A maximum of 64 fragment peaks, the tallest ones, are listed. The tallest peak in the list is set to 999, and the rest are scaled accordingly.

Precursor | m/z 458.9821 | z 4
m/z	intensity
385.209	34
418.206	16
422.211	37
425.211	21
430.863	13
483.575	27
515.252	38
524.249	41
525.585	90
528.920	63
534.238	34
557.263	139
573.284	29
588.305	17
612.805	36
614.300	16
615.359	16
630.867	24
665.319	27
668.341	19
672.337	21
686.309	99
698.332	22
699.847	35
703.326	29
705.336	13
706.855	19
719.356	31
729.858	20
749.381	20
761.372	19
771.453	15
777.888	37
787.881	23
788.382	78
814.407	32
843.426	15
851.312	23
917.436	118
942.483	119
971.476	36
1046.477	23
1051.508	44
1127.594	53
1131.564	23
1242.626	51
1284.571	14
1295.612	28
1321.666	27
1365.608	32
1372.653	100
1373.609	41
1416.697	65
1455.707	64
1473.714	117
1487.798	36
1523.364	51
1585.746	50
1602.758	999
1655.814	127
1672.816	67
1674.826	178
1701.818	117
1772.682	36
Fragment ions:
* 385.209 = b3
* 425.211 = b4-NH3
* 483.575 = y14+++
* 557.263 = b5
* 573.284 = y6-H2O
* 612.805 = b11-H2O++
* 665.319 = b12++
* 686.309 = b6
* 699.847 = b13-H2O++
* 814.407 = b7
* 942.483 = b8
* 1127.594 = b10
* 1242.626 = b11
* 1416.697 = b13
* 1455.707 = b14-H2O
* 1473.714 = b14
* 1585.746 = b15-NH3
* 1602.758 = b15
* 1701.818 = b16
Putative IDs: {"IDRGDEKKGKDSSGEVL": "near certain, 99%"}
Modified residues: none; Formula: C75H129N23O30; Theoretical neutral mass: 1831.9276 Da; Precursor mass error: -15.4 ppm; Backbone bonds with an ion: 12 of 16; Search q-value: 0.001; Precursor neutral mass: 1831.899 Da

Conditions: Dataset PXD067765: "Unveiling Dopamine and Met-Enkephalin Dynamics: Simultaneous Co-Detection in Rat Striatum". The origin of the sample is Rattus norvegicus. Conditions of this sample: material: striatal slice releasate; extract: C18 microbead capture. Enzyme field: none; sample not digested. The mass spectrometer used for acquisition was timsTOF Pro 2.